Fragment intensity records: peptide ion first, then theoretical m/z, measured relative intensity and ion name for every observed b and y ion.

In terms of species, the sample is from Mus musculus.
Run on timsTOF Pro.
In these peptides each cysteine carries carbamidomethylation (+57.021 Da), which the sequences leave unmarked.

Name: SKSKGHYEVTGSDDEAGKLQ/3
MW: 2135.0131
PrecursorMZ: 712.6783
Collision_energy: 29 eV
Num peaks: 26
431.261 38 b4
445.277 79 y4
459.227 44 b8++
508.762 91 b9++
516.314 50 y5
559.285 79 b10++
587.796 45 b11++
610.294 58 y12++
625.342 56 b6
631.312 11 b12++
645.357 14 y6
688.826 41 b13++
746.339 50 b14++
756.347 26 y14++
760.384 10 y7
788.405 49 b7
810.860 79 b15++
853.387 81 y16++
875.411 100 y8
917.434 25 y17++
917.448 58 b8
938.937 77 b18++
960.950 37 y18++
962.443 47 y9
1016.516 33 b9
1019.464 43 y10

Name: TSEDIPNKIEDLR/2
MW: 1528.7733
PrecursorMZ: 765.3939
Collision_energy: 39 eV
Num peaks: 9
318.130 46 b3
433.157 100 b4
532.273 69 y4
546.241 81 b5
645.357 49 y5
773.452 35 y6
887.495 34 y7
984.547 63 y8
1097.631 31 y9

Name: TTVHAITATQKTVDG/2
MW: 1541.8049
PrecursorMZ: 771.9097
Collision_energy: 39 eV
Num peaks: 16
302.171 22 b3
391.182 29 y4
439.230 71 b4
510.267 100 b5
519.277 44 y5
623.351 47 b6
647.336 25 y6
724.399 47 b7
748.384 89 y7
795.436 32 b8
819.421 12 y8
896.484 25 b9
920.468 46 y9
1024.542 34 b10
1033.552 45 y10
1104.589 31 y11

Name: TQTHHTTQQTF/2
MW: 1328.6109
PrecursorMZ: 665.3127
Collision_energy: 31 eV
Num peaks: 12
331.161 76 b3
468.220 100 b4
523.251 70 y4
605.279 25 b5
624.299 44 y5
706.327 43 b6
725.346 21 y6
807.374 61 b7
862.405 37 y7
935.433 70 b8
1063.492 39 b9
1100.512 20 y9

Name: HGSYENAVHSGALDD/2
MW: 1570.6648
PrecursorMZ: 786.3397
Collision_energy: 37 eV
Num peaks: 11
445.183 77 b4
490.214 44 y5
574.226 87 b5
577.246 72 y6
688.269 45 b6
714.305 72 y7
759.306 36 b7
858.374 52 b8
995.433 28 b9
998.454 100 y10
1082.465 54 b10

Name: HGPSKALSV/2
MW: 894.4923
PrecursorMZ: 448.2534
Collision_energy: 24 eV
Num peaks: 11
318.202 9 y3
379.172 30 b4
389.239 5 y4
507.267 62 b5
517.334 14 y5
578.305 51 b6
604.366 18 y6
691.389 98 b7
701.419 100 y7
758.441 96 y8
778.421 23 b8

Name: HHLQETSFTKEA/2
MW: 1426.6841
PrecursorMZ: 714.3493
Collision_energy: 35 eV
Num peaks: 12
347.193 92 y3
388.209 64 b3
448.240 47 y4
516.268 62 b4
645.310 71 b5
682.341 13 y6
783.388 100 y7
833.390 60 b7
912.431 11 y8
980.458 47 b8
1040.490 39 y9
1081.506 78 b9

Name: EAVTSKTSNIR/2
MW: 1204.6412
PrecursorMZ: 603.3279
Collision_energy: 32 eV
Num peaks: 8
300.155 83 b3
401.203 60 b4
489.278 49 y4
590.326 90 y5
718.421 50 y6
805.453 71 y7
906.500 100 y8
1005.569 74 y9

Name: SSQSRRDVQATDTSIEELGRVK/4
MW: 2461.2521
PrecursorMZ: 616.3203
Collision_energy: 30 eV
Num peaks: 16
402.282 53 y3
458.733 79 b8++
459.304 60 y4
566.322 37 y10++
572.388 63 y5
608.805 47 b11++
666.319 53 b12++
701.430 29 y6
702.364 50 b6
716.842 37 b13++
760.358 37 b14++
816.900 100 b15++
817.391 52 b7
830.473 44 y7
881.422 46 b16++
945.943 56 b17++